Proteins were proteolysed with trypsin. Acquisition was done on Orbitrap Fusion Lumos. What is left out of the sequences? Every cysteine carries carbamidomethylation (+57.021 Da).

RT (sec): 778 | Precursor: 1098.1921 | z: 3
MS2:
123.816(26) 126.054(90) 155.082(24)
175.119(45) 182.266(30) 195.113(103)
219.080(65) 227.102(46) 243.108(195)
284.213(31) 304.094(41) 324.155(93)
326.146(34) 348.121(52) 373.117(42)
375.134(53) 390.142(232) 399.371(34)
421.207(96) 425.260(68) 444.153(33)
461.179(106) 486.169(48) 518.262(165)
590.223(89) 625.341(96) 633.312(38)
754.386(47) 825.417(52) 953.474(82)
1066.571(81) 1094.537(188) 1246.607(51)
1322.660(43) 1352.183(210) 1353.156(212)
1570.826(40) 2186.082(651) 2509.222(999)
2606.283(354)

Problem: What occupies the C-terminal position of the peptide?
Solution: It is arginine (R).

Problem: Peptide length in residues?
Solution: Peptide length = 30 residues.

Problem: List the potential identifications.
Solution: NQM(+15.99)AEPPPPEPPAGPSEVEQQLQAEAEHLR
Match confidence: 99%

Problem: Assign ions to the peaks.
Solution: {"y1": 175.12, "y3": 425.26, "y5": 625.34, "y6": 754.39, "y7": 825.42, "y8": 953.47, "y9": 1066.57, "y11": 1322.66, "y20": 2186.08, "y23": 2509.22, "y24": 2606.28, "y25 2+": 1352.18, "b2": 243.11, "b3": 390.14, "b4": 461.18, "b5": 590.22, "y23-NH3 2+": 1246.61, "b3-CH4SO": 326.15, "b3-NH3": 373.12, "b4-NH3": 444.15, "GP internal": 155.08, "PP internal": 195.11, "M(+15.99)A internal": 219.08, "EP internal": 227.10, "EPP internal": 324.16, "M(+15.99)AE internal": 348.12, "EPPP internal": 421.21, "PPPPE internal": 518.26}

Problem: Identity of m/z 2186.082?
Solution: The m/z 2186.082 peak is y20, meaning the last 20 residues (PPAGPSEVEQQLQAEAEHLR), charge 1+.

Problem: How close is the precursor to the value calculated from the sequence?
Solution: The m/z calculates to 1098.1895, so the error is +2.4 ppm.